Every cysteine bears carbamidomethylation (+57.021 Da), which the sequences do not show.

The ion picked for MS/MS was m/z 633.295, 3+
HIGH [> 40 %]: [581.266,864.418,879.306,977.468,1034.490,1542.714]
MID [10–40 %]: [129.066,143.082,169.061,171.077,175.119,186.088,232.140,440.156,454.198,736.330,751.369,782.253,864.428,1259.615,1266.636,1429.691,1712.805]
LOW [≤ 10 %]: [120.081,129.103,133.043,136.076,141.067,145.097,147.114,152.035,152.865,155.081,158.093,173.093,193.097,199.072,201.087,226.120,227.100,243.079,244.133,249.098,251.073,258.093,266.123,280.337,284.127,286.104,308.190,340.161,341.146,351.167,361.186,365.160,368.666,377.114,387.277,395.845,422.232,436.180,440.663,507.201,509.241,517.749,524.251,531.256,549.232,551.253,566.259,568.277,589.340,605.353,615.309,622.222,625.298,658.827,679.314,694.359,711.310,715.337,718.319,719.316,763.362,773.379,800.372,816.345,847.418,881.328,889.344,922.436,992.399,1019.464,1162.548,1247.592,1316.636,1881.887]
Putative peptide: GQP(+15.99)GP(+15.99)P(+15.99)GPQGP(+15.99)P(+15.99)GIGYEGR
ID confidence: moderate
Peaks accounted for:
- 1542.714: y15
- 977.468: y9
- 581.266: y5
- 1034.490: y10
- 864.418: y8
- 186.088: b2
- 232.140: y2
- 169.061: b2-NH3
- 171.077: int. P(+15.99)G
- 751.369: y7
- 1259.615: y12
- 1429.691: y14
- 736.330: b8
- 143.082: int. P(+15.99)G-CO
- 1712.805: y17
- 175.119: y1
- 715.337: y14 2+
- 284.127: int. P(+15.99)GP(+15.99)
- 226.120: int. PQ
- 136.076: Imm-Y
- 509.241: y10-NH3 2+
- 361.186: y3
- 694.359: y6
- 800.372: y16 2+
- 155.081: int. GP
- 763.362: y15-NH3 2+
- 524.251: y4
- 566.259: int. P(+15.99)P(+15.99)GPQG
- 517.749: y10 2+
- 658.827: y13 2+
- 718.319: b8-H2O
- 340.161: int. GPQG
- 341.146: int. GP(+15.99)P(+15.99)G
- 1162.548: y11
- 158.093: a2
- 1316.636: y13
- 227.100: int. P(+15.99)P(+15.99)

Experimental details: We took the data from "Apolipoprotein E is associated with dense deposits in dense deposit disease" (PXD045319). The sample was sourced from Homo sapiens. Sample conditions: material: laser-microdissected glomeruli (FFPE kidney biopsy). The proteins were cleaved with trypsin.